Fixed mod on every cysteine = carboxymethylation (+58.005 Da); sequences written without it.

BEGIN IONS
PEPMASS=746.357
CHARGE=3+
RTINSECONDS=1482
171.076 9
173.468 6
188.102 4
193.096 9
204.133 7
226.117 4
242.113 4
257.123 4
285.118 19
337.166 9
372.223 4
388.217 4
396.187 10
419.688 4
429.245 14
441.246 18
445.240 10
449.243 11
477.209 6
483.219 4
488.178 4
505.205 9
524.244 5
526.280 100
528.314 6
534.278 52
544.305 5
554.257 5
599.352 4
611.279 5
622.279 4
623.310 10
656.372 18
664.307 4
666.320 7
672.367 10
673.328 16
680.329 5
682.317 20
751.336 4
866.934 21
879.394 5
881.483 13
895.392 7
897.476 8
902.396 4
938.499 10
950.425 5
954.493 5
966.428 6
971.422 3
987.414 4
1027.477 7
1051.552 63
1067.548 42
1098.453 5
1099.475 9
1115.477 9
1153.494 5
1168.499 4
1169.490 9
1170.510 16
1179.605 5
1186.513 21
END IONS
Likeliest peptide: GYP(+15.99)GNP(+15.99)GP(+15.99)AGAAGAP(+15.99)GPQGAVGPAGK
Match probability: 0.70
Peak labels: internal P(+15.99)G (171.076) | a2+ (193.096) | y2+ (204.133) | internal PQ (226.117) | internal GP(+15.99)A (242.113) | internal QGA (257.123) | internal P(+15.99)GN (285.118) | y4+ (372.223) | internal P(+15.99)GPQ (396.187) | y5+ (429.245) | y10++ (441.246) | a5+ (477.209) | internal P(+15.99)GP(+15.99)AGA (483.219) | b5-NH3+ (488.178) | b5+ (505.205) | internal P(+15.99)GPQGA (524.244) | y12++ (526.280) | y6+ (528.314) | y7+ (599.352) | y8+ (656.372) | y21++ (866.934) | y10+ (881.483) | y11+ (938.499) | b11+ (987.414) | y12+ (1051.552) | b13-NH3+ (1098.453) | b13+ (1115.477) | b14-H2O+ (1168.499) | b14-NH3+ (1169.490) | y14+ (1179.605) | b14+ (1186.513)

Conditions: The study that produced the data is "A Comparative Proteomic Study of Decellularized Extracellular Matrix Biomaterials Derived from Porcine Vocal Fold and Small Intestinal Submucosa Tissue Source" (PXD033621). The sample comes from Sus scrofa. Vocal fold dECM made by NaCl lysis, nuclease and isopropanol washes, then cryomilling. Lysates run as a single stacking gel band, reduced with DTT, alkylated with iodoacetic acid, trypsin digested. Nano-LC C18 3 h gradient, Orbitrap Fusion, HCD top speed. Conditions of this sample: material: small intestinal submucosa; treatment: decellularized (commercial). The digestion used trypsin. Data were collected on Orbitrap Fusion.